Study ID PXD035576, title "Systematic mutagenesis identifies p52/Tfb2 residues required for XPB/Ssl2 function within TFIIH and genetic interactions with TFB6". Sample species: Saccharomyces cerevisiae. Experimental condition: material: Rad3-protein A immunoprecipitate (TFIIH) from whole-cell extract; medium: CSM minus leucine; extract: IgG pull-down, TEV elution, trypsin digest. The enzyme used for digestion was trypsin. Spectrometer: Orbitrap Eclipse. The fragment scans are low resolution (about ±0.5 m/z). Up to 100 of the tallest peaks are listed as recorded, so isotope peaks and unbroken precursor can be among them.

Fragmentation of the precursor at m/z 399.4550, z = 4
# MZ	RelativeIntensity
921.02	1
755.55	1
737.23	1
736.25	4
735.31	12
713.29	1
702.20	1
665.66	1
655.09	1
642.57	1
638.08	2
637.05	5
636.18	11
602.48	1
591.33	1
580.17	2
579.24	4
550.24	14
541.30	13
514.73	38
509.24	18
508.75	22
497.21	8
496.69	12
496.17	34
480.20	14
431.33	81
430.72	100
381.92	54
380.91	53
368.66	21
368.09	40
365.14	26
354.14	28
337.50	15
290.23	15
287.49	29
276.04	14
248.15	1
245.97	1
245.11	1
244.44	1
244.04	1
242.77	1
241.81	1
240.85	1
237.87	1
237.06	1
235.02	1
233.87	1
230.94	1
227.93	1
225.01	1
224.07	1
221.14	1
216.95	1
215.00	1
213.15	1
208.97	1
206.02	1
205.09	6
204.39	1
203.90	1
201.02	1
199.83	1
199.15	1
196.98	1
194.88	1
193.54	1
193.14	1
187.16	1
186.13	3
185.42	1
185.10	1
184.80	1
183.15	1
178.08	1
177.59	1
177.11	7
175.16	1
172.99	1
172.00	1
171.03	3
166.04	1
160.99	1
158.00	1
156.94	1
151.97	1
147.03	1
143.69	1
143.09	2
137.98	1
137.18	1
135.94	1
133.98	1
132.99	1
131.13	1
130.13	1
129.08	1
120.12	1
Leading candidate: GKDDYGVMVLADRR - 0.90
Theoretical neutral mass: 1593.7933 Da | Precursor error: -1.5 ppm | Bonds covered: 5 of 13 | Source protein: General transcription and DNA repair factor IIH helicase subunit XPD/RAD3 (RAD3, P06839) | Residues: 672-685 | Precursor neutral mass: 1593.791 Da | Order taken from the database: G1-K2, D3-Y5, V9-R14
Ion assignments: 186.13 = b2, 287.49 = y7^3, 290.23 = b5^2, 365.14 = y6^2, 368.09 = b7^2, 430.72 = y7^2, 480.20 = y8^2, 508.75 = y9^2, 579.24 = b5, 636.18 = b6, 637.05 = b6+i, 735.31 = b7, 736.25 = b7+i